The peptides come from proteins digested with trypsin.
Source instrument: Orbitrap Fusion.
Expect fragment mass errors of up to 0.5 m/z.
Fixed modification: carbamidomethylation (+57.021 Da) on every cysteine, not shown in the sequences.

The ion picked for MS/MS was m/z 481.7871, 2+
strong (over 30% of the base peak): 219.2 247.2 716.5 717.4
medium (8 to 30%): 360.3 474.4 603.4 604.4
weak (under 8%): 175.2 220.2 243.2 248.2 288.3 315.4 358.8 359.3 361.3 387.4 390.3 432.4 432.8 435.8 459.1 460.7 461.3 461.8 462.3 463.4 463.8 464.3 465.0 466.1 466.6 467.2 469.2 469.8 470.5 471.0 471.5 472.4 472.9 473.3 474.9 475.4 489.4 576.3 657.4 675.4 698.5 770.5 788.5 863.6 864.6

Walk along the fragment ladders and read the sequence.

The precursor's neutral mass is 961.560 Da, given m/z 481.7871 and charge 2+.

For the y series, read from the C-terminus and start from water plus a proton (19.018):
y1 175.2: +156.2 = R
y2 288.3: +113.1 = L/I
y3 387.4: +99.1 = V
y4 474.4: +87.0 = S
y5 603.4: +129.0 = E
y6 716.5: +113.1 = L/I
y7 863.6: +147.1 = F
Difference between MH+ and the last y ion: 99.0 = V

b series, read from the N-terminus, beginning at a proton (1.007):
b2 247.2: +246.2 = maybe D + M, or F + V, or M(+15.99) + V; order not shown
b3 360.3: +113.1 = L/I
b4 489.4: +129.1 = E

The spectrum matches VFLESVIR, whose calculated mass is 961.560 Da. Note that the steps do not separate L from I.

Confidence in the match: 99%
Identified fragments:
- y1, 175.2
- y2, 288.3
- y3, 387.4
- y4, 474.4
- y5, 603.4
- y6, 716.5
- y6++, 358.8
- y7, 863.6
- y7++, 432.4
- b2, 247.2
- b3, 360.3
- b4, 489.4
- a2, 219.2
- a4, 461.3
- prec-H2O++, 472.9
- b3 13C, 361.3
- y5 13C, 604.4
- y6 13C, 717.4
- y7 13C, 864.6